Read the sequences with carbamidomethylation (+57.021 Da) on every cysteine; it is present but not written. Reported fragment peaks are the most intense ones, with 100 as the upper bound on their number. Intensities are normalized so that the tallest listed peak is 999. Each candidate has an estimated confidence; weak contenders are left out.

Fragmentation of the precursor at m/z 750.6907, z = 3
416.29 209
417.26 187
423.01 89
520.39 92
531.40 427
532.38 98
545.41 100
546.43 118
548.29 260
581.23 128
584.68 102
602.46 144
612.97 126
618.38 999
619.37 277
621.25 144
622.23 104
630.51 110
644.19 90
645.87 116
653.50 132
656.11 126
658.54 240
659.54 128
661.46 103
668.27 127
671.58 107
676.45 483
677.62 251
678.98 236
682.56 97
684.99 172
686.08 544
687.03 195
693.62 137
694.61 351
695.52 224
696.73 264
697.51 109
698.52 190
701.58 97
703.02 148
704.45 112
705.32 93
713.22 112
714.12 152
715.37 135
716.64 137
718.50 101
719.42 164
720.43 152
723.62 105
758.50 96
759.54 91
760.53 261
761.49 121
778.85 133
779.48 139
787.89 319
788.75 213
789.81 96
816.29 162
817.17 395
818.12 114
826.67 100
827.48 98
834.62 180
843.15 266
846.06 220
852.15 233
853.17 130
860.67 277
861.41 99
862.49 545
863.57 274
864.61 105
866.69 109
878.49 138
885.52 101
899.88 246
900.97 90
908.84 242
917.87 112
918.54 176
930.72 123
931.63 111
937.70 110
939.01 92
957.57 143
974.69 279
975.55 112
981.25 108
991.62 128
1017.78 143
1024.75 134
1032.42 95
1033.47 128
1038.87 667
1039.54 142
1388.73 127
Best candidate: ALSYLQSTM[Oxidation]M[Oxidation]TEMLSDLQR
Estimated probability: 0.80
Observed mass: 2249.050 Da
Assigned peaks:
y3 416.29
y4 531.40
y4 isotope 532.38
b5 548.29
y5 618.38
y5 isotope 619.37
b11^2 630.51
b6 676.45
b6 isotope 677.62
b12-H2O^2 686.08
b13^2 760.53
y13^2 787.89
b14^2 817.17
y14^2 852.15
b15^2 860.67
y7 862.49
y7 isotope 863.57
b17^2 974.69
y8 991.62
y17^2 1033.47
b18^2 1038.87
b12 1388.73

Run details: The enzyme used for digestion was trypsin. Fragmentation by CID; spectra measured on LTQ Orbitrap Velos. Fragment tolerance: 0.5 m/z.